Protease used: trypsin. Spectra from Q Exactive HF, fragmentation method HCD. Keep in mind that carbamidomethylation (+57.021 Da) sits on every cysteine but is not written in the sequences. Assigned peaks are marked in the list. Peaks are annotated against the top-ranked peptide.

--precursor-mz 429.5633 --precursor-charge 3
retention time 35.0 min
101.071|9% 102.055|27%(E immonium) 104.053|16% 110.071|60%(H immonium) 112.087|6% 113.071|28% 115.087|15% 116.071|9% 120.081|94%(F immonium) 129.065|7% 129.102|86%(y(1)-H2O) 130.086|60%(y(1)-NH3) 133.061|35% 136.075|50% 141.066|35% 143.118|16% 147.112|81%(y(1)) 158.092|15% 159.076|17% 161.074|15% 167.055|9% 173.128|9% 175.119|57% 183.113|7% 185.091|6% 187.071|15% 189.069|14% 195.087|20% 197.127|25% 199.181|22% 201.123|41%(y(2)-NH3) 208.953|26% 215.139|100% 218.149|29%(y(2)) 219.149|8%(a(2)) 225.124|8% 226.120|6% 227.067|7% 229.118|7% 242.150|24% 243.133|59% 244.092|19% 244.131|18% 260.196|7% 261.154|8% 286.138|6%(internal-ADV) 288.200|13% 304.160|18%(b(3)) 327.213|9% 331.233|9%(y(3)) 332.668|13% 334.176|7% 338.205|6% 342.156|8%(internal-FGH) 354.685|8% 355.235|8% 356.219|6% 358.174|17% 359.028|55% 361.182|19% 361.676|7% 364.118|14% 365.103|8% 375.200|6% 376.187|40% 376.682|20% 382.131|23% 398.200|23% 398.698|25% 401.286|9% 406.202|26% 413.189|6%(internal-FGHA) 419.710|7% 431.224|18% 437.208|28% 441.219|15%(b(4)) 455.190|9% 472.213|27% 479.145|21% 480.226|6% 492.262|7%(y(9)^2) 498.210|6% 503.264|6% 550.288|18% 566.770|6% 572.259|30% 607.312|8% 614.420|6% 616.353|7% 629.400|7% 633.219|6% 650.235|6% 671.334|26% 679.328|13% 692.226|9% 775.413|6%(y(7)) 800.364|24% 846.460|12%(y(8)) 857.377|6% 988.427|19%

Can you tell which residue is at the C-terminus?
Lysine, K.

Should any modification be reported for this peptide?
No, none to report.

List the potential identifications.
VFGHADVTELAK
Confidence: 95%
Other contenders: none found